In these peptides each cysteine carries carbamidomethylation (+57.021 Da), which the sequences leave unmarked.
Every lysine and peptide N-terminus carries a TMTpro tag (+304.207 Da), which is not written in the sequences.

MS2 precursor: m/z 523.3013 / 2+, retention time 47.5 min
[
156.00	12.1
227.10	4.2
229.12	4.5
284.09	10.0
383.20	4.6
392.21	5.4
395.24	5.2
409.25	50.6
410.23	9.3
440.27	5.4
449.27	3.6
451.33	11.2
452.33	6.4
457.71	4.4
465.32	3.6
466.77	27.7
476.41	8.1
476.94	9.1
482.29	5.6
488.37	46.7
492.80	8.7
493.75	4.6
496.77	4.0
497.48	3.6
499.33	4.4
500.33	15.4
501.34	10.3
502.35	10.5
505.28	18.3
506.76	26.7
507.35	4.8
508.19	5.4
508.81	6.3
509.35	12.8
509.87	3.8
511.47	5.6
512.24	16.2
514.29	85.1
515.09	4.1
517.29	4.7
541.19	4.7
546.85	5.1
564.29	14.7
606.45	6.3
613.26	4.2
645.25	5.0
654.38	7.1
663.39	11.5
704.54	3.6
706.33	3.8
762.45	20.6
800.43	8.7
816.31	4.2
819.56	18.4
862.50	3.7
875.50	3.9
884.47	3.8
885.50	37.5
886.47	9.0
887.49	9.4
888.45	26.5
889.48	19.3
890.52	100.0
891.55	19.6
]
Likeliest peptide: SLTGVGAH [secure]
Mass error: -0.8 ppm
Cleavages seen: 7 of 7
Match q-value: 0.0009
Order not shown by the fragments: none
Assigned peaks:
b7	890.52
precursor-H2O²⁺	514.29
b5	762.45
b7 M+1	891.55
b6	819.56
b2	505.28
y1	156.00
b4	663.39
y3	284.09
y7	654.38
b3	606.45
y5	440.27
b1	392.21
y6	541.19
y4	383.20
y2	227.10
a7	862.50

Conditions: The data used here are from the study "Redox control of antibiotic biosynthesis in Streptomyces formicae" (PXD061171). The sample under study is from Streptomyces formicae. Conditions of this sample: material: whole-cell biomass; medium: SFM agar; time: 5 days growth. Cleavage enzyme: trypsin. Fragmentation was carried out by CID, with Orbitrap Eclipse as the instrument. Fragment tolerance: 0.5 m/z.